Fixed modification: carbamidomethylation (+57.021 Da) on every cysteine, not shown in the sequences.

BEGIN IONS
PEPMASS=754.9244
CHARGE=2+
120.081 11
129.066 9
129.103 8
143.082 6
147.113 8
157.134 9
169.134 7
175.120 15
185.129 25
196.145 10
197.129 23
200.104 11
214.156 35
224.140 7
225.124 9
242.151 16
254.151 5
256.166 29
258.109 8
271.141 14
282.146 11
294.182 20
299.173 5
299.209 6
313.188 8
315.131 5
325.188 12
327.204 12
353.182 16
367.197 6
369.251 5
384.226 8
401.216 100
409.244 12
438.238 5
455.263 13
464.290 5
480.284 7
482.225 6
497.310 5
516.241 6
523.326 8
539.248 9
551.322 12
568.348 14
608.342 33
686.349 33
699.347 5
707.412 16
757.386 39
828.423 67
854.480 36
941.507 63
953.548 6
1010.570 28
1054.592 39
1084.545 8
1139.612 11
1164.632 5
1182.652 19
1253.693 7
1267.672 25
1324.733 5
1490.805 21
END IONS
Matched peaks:
- y1+, 175.120
- y3+, 401.216
- y4+, 516.241
- y6+, 686.349
- y7+, 757.386
- y8+, 828.423
- y9+, 941.507
- y10+, 1054.592
- y11+, 1182.652
- y12+, 1253.693
- y13+, 1324.733
- b2+, 185.129
- b3+, 256.166
- b4+, 327.204
- b5+, 455.263
- b6+, 568.348
- y11-H2O+, 1164.632
- b5-NH3+, 438.238
- b6-NH3+, 551.322
- a2+, 157.134
- a4+, 299.209
- AG internal, 129.066
- AA internal, 143.082
- AQ internal, 200.104
- QL-CO internal, 214.156
- QL internal, 242.151
- AAQ internal, 271.141
- AQL internal, 313.188
- LLAA internal, 369.251
- AAQL internal, 384.226
Putative peptide: LAAAQLLAAGLDPER
Match confidence: high, 99%
Intensity explained: 61%
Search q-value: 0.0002
Protein: Tryptophan--tRNA ligase (trpS2, A0ABY3YZN8)
Position in protein: 68-82
Species: Streptomyces rimosus
Observed mass: 1507.834 Da

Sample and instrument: Species of origin: Streptomyces rimosus subsp. rimosus. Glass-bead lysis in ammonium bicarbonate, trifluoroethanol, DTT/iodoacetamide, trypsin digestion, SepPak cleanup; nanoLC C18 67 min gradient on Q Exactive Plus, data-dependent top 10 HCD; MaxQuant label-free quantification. Recorded for this sample: material: cells. Peptides were generated by digestion with trypsin. The software merged each recognised isotope cluster into one peak at charge 1.